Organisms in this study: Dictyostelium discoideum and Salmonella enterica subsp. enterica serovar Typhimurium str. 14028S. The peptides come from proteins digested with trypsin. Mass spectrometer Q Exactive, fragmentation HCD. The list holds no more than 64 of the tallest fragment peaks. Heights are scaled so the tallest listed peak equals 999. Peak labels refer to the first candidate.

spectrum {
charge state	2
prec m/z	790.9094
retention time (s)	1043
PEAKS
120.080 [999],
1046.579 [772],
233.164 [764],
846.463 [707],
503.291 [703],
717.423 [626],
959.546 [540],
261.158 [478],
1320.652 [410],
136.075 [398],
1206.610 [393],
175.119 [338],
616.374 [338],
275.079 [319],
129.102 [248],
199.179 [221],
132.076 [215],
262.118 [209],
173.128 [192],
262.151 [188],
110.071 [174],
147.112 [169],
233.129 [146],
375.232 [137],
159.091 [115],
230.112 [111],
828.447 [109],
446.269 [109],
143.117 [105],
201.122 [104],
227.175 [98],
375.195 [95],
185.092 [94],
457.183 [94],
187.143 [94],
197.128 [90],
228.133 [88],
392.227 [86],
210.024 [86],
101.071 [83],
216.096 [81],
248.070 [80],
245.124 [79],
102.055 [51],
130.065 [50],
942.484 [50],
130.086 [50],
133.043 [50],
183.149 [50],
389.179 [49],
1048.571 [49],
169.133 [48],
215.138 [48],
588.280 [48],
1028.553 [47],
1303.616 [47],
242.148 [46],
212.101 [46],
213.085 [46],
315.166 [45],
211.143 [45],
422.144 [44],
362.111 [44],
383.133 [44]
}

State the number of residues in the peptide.
Its length is 14 residues.

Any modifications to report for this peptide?
Yes. Present: carbamidomethylation on C4.

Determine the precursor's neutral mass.
1579.804 Da; that is (m/z − 1.00728) times 2.

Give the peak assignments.
175.119 [y1 +R], 262.151 [y2 +S], 375.232 [y3 +L], 446.269 [y4 +A], 503.291 [y5 +G], 616.374 [y6 +I], 717.423 [y7 +T], 846.463 [y8 +E], 959.546 [y9 +L], 1046.579 [y10 +S], 1206.610 [y11 +C[+57.0215]], 1320.652 [y12 +N], 261.158 [b2 +LF], 245.124 [y2-NH3], 828.447 [y8-H2O], 1303.616 [y12-NH3], 233.164 [a2], 173.128 [int. SL-CO], 187.143 [int. TI-CO], 197.128 [int. TI-H2O], 201.122 [int. SL], 215.138 [int. TI], 242.148 [int. IGA], 248.070 [int. C[+57.0215]S], 262.118 [int. FN], 275.079 [int. NC[+57.0215]], 362.111 [int. NC[+57.0215]S], 422.144 [int. FNC[+57.0215]], 102.055 [imm. E], 120.080 [imm. F], 133.043 [imm. C(cam)]

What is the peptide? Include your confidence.
LFNC[+57.0215]SLETIGALSR, 99%

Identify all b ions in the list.
b2.

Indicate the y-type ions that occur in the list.
y1, y2, y3, y4, y5, y6, y7, y8, y9, y10, y11 and y12.

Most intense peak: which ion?
At m/z 120.080 the ion is imm. F, which denotes the immonium ion of phenylalanine.

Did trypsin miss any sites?
Count: 0.